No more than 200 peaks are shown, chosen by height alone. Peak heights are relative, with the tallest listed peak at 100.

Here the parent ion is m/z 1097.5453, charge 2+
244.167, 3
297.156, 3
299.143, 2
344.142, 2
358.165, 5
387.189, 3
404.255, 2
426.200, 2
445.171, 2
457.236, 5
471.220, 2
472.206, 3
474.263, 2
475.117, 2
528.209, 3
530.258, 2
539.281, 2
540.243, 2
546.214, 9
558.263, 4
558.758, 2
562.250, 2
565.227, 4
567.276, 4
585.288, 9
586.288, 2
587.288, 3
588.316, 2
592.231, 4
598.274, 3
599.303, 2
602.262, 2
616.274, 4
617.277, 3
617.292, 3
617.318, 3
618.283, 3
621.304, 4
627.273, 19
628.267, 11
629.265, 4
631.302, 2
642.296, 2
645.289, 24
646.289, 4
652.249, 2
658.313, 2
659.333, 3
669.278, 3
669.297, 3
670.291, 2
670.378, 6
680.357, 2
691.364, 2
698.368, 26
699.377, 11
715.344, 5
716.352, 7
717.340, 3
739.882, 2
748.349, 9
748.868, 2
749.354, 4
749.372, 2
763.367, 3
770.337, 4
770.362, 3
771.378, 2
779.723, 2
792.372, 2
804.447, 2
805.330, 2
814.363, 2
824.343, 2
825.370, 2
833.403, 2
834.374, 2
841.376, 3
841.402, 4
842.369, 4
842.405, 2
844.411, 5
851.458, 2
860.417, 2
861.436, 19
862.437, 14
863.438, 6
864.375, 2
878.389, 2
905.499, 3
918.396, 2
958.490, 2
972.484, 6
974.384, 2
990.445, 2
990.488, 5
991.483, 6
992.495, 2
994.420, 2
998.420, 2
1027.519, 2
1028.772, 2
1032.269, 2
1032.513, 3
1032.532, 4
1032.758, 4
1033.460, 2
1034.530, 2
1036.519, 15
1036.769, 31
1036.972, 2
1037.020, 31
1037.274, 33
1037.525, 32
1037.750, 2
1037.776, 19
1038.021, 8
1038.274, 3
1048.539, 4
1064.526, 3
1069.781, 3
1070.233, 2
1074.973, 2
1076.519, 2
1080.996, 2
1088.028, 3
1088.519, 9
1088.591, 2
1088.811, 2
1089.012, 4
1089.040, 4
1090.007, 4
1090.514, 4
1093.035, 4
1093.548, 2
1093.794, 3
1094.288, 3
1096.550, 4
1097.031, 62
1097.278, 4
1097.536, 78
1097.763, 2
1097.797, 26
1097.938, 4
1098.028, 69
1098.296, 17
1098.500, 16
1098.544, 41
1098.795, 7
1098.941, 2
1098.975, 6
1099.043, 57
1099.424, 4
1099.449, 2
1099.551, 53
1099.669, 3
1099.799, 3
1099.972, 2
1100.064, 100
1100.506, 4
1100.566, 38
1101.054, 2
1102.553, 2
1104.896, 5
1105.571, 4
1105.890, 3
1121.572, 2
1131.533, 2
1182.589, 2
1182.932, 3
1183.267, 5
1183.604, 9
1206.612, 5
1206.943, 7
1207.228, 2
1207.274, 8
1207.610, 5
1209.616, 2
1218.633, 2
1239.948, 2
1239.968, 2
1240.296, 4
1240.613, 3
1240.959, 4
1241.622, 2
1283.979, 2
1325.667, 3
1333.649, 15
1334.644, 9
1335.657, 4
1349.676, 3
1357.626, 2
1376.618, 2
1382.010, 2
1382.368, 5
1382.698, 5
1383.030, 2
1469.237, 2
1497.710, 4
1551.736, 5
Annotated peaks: no assignments
Peptide: none found

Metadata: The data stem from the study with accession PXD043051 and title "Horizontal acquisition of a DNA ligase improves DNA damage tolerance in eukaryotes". The sample comes from Adineta vaga. The peptides result from digestion with trypsin. The data come from timsTOF Pro.